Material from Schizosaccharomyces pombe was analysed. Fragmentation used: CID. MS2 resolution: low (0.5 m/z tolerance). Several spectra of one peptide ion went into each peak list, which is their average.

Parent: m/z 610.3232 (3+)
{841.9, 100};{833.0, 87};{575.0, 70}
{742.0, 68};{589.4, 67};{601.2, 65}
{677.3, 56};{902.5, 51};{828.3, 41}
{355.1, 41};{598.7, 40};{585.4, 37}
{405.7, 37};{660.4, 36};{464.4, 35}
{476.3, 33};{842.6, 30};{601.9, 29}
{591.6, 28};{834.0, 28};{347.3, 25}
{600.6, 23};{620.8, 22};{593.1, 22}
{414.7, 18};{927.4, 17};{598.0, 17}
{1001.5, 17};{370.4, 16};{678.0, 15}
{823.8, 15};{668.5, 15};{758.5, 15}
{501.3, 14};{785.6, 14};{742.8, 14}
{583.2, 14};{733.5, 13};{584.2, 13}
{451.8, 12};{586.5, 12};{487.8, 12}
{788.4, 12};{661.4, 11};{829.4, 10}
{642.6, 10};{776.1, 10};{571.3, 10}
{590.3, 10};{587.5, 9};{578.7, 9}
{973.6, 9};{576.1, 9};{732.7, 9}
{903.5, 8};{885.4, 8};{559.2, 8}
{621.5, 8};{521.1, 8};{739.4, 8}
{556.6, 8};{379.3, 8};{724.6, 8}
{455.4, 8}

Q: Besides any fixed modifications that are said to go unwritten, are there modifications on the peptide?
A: The answer is no.

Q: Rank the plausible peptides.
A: HYIQQSAVNQALESIK [99%]

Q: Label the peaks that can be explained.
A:
b15^2: 841.9
b13^2: 742.0
y5: 589.4
b12^2: 677.3
y8: 902.5
b7: 828.3
b10^2: 585.4
y6: 660.4
b8^2: 464.4
y4: 476.3
y3: 347.3
b11^2: 620.8
b7^2: 414.7
b8: 927.4
y9: 1001.5
b12-H2O^2: 668.5
y9^2: 501.3
b14^2: 785.6
y8^2: 451.8
y7: 788.4
y6 M+1: 661.4
b7 M+1: 829.4
y5 M+1: 590.3
y8 M+1: 903.5
b6-H2O: 739.4
b6^2: 379.3
b8-H2O^2: 455.4

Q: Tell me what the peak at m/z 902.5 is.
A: m/z 902.5 = y8; the last 8 residues (NQALESIK), charge 1+.

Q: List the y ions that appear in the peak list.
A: y3, y4, y5, y6, y7, y8 and y9.

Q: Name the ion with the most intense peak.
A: You are looking at b15^2 at m/z 841.9, which corresponds to the first 15 residues (HYIQQSAVNQALESI), charge 2+.

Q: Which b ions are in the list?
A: b6, b7, b8, b10, b11, b12, b13, b14 and b15.